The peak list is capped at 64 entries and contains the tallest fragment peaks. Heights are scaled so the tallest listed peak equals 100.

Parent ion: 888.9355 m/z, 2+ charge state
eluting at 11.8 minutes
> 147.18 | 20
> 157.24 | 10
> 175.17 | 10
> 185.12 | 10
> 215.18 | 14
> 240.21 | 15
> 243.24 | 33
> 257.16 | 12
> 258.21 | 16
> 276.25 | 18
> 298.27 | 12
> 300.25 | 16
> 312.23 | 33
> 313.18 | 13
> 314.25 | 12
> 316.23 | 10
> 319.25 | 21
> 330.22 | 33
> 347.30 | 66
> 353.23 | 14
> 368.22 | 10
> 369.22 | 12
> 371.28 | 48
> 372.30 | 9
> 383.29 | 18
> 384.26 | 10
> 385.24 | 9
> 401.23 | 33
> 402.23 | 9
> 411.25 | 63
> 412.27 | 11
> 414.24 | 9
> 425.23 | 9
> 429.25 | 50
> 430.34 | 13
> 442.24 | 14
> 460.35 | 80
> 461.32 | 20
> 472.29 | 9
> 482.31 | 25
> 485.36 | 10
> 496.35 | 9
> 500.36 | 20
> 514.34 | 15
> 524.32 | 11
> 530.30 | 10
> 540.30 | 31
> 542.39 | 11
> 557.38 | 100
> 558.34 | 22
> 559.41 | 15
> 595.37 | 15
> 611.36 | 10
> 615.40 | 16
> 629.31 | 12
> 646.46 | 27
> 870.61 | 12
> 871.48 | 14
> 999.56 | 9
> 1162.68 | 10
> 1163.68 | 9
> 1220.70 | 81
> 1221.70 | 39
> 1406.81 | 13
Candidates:
#1 RVDAN[+0.9840]SVNAAYPSQAGR (confidence 0.99)
PTMs: deamidation on N5 | Formula: C73H117N25O27 | Mass error: +0.8 ppm | Backbone bonds with an ion: 7 of 16 | Protein: Collagen alpha-1(IV) chain isoform X1 (LOC725926, A0A7M7G9D4) | Location: 289-305 | Protein's organism: Apis mellifera | Precursor neutral mass: 1775.856 Da | Residues whose order the peaks leave open: R1-D3, S6-N8, P12-G16
Ions assigned:
157.24 y(1)-H2O
175.17 y(1)
215.18 y(2)-NH3
353.23 b(3)-H2O
371.28 b(3)
372.30 b(3) 13C
414.24 a(4) or y(4)-NH3
425.23 b(4)-NH3 or y(8)++
429.25 b(8)++
442.24 b(4)
500.36 y(5)-H2O or b(10)++
540.30 b(5)-NH3
557.38 b(5)
558.34 b(5) 13C
615.40 y(6)
999.56 b(10)
1162.68 b(11)
1163.68 b(11) 13C
1220.70 y(12)
1221.70 y(12) 13C
1406.81 y(14)

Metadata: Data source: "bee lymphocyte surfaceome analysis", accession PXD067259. In terms of species, the sample is from Apis mellifera. Conditions of this sample: material: hemocytes; extract: cell-surface tryptic shaving peptides. Proteins were digested with trypsin. Instrument and fragmentation method: Orbitrap Exploris 240, HCD. Expect fragment mass errors of up to 0.5 m/z.